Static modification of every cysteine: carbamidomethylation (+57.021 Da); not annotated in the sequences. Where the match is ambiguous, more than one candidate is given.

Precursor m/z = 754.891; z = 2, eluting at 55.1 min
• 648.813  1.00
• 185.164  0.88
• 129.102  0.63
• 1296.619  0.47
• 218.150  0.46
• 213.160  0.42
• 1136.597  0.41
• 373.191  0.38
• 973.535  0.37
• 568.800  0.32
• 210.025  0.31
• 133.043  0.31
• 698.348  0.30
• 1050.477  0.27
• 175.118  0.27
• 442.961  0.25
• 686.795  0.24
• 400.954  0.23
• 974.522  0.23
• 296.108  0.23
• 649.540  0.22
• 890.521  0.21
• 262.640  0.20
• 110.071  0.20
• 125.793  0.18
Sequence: IVCYEEKQIQAK
Estimated confidence: 0.99
PTMs: only the fixed ones; Elemental formula: C66H109N17O21S; Calculated mass: 1507.7705 Da; Matched intensity: 69%; Bond coverage: 6 of 11; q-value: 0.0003; Source protein: Translation initiation factor IF-2, mitochondrial (MTIF2, P46199); Location: 709-720; Species: Homo sapiens; Precursor neutral mass: 1507.767 Da
What each peak is: y10^2 at 648.813 | a2 at 185.164 | y1-H2O at 129.102 | y10 at 1296.619 | y2 at 218.150 | b2 at 213.160 | y9 at 1136.597 | b3 at 373.191 | y8 at 973.535 | y9^2 at 568.800 | imm C(cam) at 133.043 | y11^2 at 698.348 | b8 at 1050.477

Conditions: The study covers Homo sapiens and Mus musculus. The sample was digested using trypsin. Run on Q Exactive.